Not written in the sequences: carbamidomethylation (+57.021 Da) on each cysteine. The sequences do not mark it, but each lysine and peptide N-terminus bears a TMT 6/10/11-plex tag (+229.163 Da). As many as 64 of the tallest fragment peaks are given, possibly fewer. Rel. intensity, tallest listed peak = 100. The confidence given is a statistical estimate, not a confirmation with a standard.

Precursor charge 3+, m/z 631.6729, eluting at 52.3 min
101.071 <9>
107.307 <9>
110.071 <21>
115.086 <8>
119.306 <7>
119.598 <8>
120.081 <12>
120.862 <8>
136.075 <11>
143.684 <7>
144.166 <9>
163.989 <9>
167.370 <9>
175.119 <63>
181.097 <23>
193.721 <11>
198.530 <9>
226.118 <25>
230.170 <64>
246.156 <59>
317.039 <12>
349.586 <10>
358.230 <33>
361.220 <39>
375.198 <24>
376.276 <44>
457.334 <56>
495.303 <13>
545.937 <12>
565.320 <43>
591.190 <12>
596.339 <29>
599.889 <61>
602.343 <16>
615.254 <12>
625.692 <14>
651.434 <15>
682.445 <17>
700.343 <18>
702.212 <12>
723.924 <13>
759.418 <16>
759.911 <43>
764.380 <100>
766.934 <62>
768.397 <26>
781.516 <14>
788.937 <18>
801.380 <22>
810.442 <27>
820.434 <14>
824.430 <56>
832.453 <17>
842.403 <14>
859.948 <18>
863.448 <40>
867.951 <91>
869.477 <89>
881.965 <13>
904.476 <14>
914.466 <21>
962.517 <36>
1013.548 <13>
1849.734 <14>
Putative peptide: QFSGDVVLTARDEAR
P(correct): 99%
Modifications: only the fixed ones | Molecular formula: C78[13C]4H134N23[15N]O27 | Calculated mass: 1891.9955 Da | Explained intensity: 42% | Bonds covered: 7 of 14 | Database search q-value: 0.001 | Measured neutral mass: 1891.997 Da | Residues whose order the peaks leave open: F2-D5, L8-D12
Peak annotations:
mz,ion
101.071,imm. Q
120.081,imm. F
175.119,y1
230.170,cleaved tag
246.156,y2
358.230,b1
375.198,y3
565.320,y10^2
700.343,y6-17
759.911,b12^2
764.380,b5
768.397,y14^2
801.380,y7-17
824.430,b13^2
859.948,b14^2
863.448,b6
914.466,y8-17
962.517,b7
1013.548,y9-17

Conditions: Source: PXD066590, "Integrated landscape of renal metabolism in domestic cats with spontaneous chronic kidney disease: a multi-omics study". Sampled organism(s): Felis catus. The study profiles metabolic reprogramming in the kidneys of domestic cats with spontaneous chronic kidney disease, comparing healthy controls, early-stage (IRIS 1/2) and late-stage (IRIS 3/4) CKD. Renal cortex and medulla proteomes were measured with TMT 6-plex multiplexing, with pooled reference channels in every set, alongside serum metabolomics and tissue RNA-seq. The enzyme used for digestion was trypsin. Acquired on Orbitrap Fusion Lumos.